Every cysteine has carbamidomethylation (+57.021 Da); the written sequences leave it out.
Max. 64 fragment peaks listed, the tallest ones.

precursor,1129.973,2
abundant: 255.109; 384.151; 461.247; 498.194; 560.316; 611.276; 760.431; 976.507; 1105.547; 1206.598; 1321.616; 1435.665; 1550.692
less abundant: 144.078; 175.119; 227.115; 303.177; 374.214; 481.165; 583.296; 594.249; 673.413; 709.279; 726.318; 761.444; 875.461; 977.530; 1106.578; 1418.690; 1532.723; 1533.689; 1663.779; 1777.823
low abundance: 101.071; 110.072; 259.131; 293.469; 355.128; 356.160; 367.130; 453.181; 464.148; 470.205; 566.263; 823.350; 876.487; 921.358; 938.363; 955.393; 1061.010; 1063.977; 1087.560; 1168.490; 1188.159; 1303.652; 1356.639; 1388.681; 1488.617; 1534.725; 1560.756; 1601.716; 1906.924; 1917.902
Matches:
  GS(ph)QENLDNDTETDSLVSAQR [0.99]
Monoisotopic mass: 2257.9336 Da; Matched intensity: 67%; Bond coverage: 15 of 19; From protein: Segment polarity protein dishevelled homolog DVL-3 (DVL3, Q92997); Location: 124-143; Species: Homo sapiens; Precursor neutral mass: 2257.931 Da; Cleavage: one end was not made by the enzyme
Peak identities: 101.071 immonium Q | 175.119 y1 | 255.109 b3-H3PO4 | 303.177 y2 | 374.214 y3 | 384.151 b4-H3PO4 | 461.247 y4 | 498.194 b5-H3PO4 | 560.316 y5 | 611.276 b6-H3PO4 | 760.431 y7 | 875.461 y8 | 976.507 y9 | 1105.547 y10 | 1206.598 y11 | 1321.616 y12 | 1435.665 y13 | 1550.692 y14 | 1663.779 y15 | 1777.823 y16

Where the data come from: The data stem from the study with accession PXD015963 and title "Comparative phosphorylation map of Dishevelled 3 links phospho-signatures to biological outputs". Derived from Homo sapiens. The sample: strain: HEK293T; material: cells, anti-FLAG immunoprecipitate (DVL3 gel band); genotype: FLAG-DVL3 overexpression; treatment: Aurora A co-expression; extract: TiO2 phosphopeptide enrichment. The protease here was trypsin. Run on LTQ Orbitrap Elite, fragmented with HCD.